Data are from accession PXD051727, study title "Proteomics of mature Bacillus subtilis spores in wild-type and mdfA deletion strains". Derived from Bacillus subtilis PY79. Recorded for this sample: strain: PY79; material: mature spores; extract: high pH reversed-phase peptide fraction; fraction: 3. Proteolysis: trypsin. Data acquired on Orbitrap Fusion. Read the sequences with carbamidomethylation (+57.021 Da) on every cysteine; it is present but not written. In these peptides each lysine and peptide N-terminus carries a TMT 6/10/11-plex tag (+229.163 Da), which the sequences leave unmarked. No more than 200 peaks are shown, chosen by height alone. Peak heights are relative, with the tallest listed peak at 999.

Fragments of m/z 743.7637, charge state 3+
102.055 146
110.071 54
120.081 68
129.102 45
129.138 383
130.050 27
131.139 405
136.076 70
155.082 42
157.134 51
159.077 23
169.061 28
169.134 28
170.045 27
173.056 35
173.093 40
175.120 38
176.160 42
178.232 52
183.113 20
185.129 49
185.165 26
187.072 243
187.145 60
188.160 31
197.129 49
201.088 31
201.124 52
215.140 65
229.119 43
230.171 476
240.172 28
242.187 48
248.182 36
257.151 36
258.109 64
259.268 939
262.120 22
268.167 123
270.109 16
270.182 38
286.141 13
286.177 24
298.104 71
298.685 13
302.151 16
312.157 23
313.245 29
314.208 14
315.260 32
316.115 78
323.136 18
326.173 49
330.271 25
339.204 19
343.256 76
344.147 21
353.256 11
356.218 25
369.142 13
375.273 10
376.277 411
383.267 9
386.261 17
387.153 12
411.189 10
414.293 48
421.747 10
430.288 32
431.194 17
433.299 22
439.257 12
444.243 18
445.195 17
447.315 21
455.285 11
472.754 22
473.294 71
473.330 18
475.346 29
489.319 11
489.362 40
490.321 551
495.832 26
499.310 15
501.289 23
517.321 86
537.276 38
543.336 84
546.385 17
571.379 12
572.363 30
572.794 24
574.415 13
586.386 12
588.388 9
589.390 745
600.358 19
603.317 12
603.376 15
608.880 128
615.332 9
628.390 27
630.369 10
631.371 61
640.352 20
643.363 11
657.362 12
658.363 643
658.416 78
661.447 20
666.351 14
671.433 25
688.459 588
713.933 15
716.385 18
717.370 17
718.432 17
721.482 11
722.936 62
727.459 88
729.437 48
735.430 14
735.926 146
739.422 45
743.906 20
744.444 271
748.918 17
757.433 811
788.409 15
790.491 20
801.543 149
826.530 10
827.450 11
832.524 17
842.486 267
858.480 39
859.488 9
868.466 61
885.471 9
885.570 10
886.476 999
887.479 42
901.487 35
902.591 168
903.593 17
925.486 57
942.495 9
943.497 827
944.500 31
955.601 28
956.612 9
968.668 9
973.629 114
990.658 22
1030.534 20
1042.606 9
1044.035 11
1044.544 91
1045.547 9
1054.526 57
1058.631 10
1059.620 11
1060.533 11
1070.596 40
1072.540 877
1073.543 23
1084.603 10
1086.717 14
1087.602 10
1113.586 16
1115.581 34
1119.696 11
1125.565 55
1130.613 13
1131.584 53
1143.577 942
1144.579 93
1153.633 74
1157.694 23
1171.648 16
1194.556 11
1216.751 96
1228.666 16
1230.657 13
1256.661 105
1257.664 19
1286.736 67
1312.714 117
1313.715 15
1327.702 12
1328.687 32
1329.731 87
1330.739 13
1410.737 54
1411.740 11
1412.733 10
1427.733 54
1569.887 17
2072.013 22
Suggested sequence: IAEDVEGEALATLVVNK
Confidence in the match: 99%
Molecular formula: C93[13C]8H171N21[15N]2O32; Error: +1.0 ppm; Explained intensity: 70%; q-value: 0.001; Measured neutral mass: 2228.269 Da; Order not shown by the fragments: none
Peak labels: b6 at 886.48, b9 at 1143.58, b8 at 1072.54, b7 at 943.50, b5 at 757.43, y3 at 589.39, b4 at 658.36, y4 at 688.46, y2 at 490.32, intact tag at 230.17, y1 at 376.28, reporter at 131.14, reporter at 129.14, int. EG at 187.07, y6 at 902.59, y5 at 801.54, imm(E) at 102.06, int. LAT-H2O at 268.17, y7 at 973.63, b10 at 1256.66, b9 iso1 at 1144.58, a8 at 1044.54, b3 at 543.34, int. AED at 316.12, b1 at 343.26, int. AED-H2O at 298.10, y2-NH3 at 473.29, int. TL at 215.14, int. GEA at 258.11, b6-H2O at 868.47, int. TL-CO at 187.15, b8-H2O at 1054.53, b7-H2O at 925.49, b9-H2O at 1125.57, b12-H2O at 1410.74, int. VE-CO at 201.12, int. AL-CO at 157.13, int. AL at 185.13, int. TL-H2O at 197.13, b2 at 414.29, a5 at 729.44, b5-H2O at 739.42, int. VE at 229.12, int. AT-H2O at 155.08, b6 iso1 at 887.48, int. AT at 173.09, a6 at 858.48, a9 at 1115.58, a1 at 315.26, int. AE at 201.09, b7 iso1 at 944.50, y3-NH3 at 572.36, int. EG-H2O at 169.06, y4-NH3 at 671.43, int. LAT at 286.18, b8 iso1 at 1073.54, int. EG-CO at 159.08, int. EDV at 344.15, b4-H2O at 640.35, b10 iso1 at 1257.66, y6 iso1 at 903.59, a10 at 1228.67, y8 at 1086.72, int. TLV at 314.21, int. VEG at 286.14, int. EGEA at 387.15, y3-H2O at 571.38, b11 at 1327.70, b12-H2O iso1 at 1411.74, a4 at 630.37, y6-NH3 at 885.57, b12-H2O iso2 at 1412.73, a6 iso1 at 859.49, a8 iso1 at 1045.55